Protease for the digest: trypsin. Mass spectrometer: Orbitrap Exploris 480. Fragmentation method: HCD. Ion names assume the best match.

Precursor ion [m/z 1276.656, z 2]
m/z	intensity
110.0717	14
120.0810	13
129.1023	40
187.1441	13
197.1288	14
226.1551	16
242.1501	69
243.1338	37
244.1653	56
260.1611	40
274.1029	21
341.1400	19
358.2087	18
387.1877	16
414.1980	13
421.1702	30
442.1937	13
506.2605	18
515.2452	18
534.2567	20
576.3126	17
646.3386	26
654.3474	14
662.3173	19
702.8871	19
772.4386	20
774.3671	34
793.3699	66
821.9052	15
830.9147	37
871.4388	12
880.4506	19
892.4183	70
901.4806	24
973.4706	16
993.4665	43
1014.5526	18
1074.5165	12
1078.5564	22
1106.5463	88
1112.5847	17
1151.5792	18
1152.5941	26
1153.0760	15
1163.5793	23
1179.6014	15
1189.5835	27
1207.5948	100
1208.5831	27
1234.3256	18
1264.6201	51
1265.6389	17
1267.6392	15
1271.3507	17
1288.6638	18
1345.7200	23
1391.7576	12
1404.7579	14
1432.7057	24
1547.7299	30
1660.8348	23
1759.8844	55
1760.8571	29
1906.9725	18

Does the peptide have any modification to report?
No modification to report.

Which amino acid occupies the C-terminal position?
The residue is leucine or isoleucine (L/I).

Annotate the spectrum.
b11 at 1207.5948 | b10 at 1106.5463 | b8 at 892.4183 | y2-18 at 242.1501 | b17 at 1759.8844 | b12 at 1264.6201 | b9 at 993.4665 | y2 at 260.1611 | b16^2+ at 830.9147 | y2-17 at 243.1338 | b15^2+ at 774.3671 | b15 at 1547.7299 | int(FTGD) at 421.1702 | b11-18 at 1189.5835 | y6 at 646.3386 | b14 at 1432.7057 | b16 at 1660.8348 | y13 at 1345.7200 | a10 at 1078.5564 | b3 at 274.1029 | b17^2+ at 880.4506 | y12 at 1288.6638 | b18 at 1906.9725 | int(TGDI) at 387.1877 | prec-18^2+ at 1267.6392 | a11 at 1179.6014 | b16-18^2+ at 821.9052 | immonium F at 120.0810 | int(GDIQ) at 414.1980 | b17-18^2+ at 871.4388

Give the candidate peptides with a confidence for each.
TGDRFTDVTLTGPADLVFTGDIQI
Conf.: fairly high

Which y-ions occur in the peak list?
y2, y6, y12 and y13.

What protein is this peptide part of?
Diaminopimelate epimerase (dapF, B2ULA2), residues 251 to 274.